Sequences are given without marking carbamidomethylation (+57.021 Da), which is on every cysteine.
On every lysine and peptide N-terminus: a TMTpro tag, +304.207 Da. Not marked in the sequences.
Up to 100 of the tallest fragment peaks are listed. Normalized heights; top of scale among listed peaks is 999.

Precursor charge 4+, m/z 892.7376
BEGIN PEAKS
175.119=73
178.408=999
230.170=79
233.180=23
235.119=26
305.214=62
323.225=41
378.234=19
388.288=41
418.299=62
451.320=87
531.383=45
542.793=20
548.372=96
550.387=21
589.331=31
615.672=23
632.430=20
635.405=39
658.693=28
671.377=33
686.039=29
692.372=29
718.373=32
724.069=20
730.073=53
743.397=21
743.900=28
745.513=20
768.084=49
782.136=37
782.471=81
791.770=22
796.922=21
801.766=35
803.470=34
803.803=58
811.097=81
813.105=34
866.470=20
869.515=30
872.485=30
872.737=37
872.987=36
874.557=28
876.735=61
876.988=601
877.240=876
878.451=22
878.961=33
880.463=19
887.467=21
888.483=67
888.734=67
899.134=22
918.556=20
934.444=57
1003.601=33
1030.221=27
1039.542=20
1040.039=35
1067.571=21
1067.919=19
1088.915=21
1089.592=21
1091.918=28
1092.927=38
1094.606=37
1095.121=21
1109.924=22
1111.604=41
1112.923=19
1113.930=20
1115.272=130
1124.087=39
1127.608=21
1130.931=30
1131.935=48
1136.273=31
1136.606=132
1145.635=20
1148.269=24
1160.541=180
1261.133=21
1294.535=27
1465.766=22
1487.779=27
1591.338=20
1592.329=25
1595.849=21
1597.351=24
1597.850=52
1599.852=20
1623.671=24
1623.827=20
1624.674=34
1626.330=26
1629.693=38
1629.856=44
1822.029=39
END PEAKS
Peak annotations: 175.12 y1; 589.33 y5; 718.37 y6; 934.44 y8; 1160.54 y10; 796.92 y11(2+); 878.45 y12(2+); 1094.61 y13(2+); 730.07 y13(3+); 418.30 b1; 531.38 b2; 632.43 b3; 745.51 b4; 874.56 b5; 1003.60 b6; 803.47 b12(3+); 1597.35 b19(2+); 1088.92 b20(3+); 1131.94 b21(3+); 1136.61 y14-17(2+); 876.74 parent-64(4+); 888.48 parent-17(4+); 305.21 cleaved tag; 803.80 b12(3+) M+1; 888.73 parent-17(4+) M+1; 1597.85 b19(2+) M+1
Candidates: {"LITLEEEM[Oxidation]TKYKPESEELTAER": "99%"}
Modified residues: oxidation on M8
Formula: C138[13C]21H262N30[15N]6O52S
Bonds covered: 16 of 21
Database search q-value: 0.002
Protein: Protein disulfide-isomerase (P4HB, P07237)
Location: 317-338
Taxon: Homo sapiens
Measured neutral mass: 3566.921 Da

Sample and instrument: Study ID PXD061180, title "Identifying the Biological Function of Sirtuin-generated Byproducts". Sample species: Homo sapiens. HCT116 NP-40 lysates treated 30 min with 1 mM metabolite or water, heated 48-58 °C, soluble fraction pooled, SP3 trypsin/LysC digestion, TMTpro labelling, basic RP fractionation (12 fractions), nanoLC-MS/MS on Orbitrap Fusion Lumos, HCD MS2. Cleaved with trypsin. These are HCD spectra acquired on Orbitrap Fusion Lumos.